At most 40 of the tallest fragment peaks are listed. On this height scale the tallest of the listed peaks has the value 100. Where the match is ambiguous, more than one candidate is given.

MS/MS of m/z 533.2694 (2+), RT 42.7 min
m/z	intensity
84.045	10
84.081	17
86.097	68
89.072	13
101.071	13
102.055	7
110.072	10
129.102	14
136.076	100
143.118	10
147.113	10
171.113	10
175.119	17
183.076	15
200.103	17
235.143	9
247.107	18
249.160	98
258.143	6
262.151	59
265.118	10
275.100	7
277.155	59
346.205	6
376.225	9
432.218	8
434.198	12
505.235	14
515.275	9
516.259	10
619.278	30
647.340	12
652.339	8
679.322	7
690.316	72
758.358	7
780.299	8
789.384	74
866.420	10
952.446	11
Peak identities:
175.119: y1 +R
262.151: y2 +S
434.198: y4 +GD
505.235: y5 +A
619.278: y6 +N
690.316: y7 +A
789.384: y8 +V
952.446: y9 +Y
277.155: b2 +LY
376.225: b3 +V
249.160: a2
143.118: internal-VA-CO
171.113: internal-VA
86.097: imm. L/I
136.076: imm. Y
Rank 1: LYVANAGDSR
Posterior probability: 99%
Elemental formula: C45H72N14O16 | Mass error: -0.8 ppm | Bond coverage: 8 of 9 | Measured neutral mass: 1064.524 Da

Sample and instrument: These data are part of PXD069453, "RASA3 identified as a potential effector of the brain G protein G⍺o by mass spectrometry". Sample organism: Mus musculus. The sample: material: whole brain lysate immunoprecipitate; treatment: anti-Gαo IP, GDP; dose: 100 µM nucleotide; extract: gel plug in-gel tryptic digest. Enzymatic digestion was performed using trypsin. The spectra were recorded on Q Exactive Plus.